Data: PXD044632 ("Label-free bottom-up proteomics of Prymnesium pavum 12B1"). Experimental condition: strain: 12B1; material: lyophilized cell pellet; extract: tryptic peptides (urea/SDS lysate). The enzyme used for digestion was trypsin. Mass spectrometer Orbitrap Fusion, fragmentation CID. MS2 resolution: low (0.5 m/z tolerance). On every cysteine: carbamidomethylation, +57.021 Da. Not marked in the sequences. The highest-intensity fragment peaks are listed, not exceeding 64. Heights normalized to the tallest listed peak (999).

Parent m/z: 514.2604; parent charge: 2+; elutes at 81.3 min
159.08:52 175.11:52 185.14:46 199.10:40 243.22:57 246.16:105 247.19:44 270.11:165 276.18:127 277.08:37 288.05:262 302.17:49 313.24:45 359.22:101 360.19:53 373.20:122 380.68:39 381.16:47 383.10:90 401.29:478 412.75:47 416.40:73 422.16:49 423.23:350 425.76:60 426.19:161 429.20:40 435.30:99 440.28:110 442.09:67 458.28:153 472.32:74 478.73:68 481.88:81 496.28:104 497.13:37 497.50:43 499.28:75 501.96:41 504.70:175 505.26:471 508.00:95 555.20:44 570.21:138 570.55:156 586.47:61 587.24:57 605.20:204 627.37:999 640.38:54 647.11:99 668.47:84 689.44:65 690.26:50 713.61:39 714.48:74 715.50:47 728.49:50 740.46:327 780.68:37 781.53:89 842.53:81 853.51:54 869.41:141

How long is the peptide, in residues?
Peptide length = 9 residues.

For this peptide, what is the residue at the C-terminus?
It is arginine (R).

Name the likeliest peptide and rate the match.
ASELGFFTR
Chance of being right: 0.99

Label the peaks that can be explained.
627.37 [y5], 401.29 [b4], 505.26 [prec-18^2], 423.23 [y3], 740.46 [y6], 288.05 [b3], 605.20 [b6], 270.11 [b3-18], 570.55 [y4], 458.28 [b5], 869.41 [y7], 276.18 [y2], 373.20 [a4], 440.28 [b5-18], 435.30 [y7^2], 383.10 [b4-18], 853.51 [b8], 159.08 [b2], 175.11 [y1]

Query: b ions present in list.
b2, b3, b4, b5, b6 and b8.

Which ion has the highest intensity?
m/z 627.37 is labelled y5, which refers to the last 5 residues (GFFTR), charge 1+.

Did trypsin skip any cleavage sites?
No missed cleavages.

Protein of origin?
DUF2834 domain-containing protein (AB1Y20_003435, A0AB34JE64), residues 223 to 231.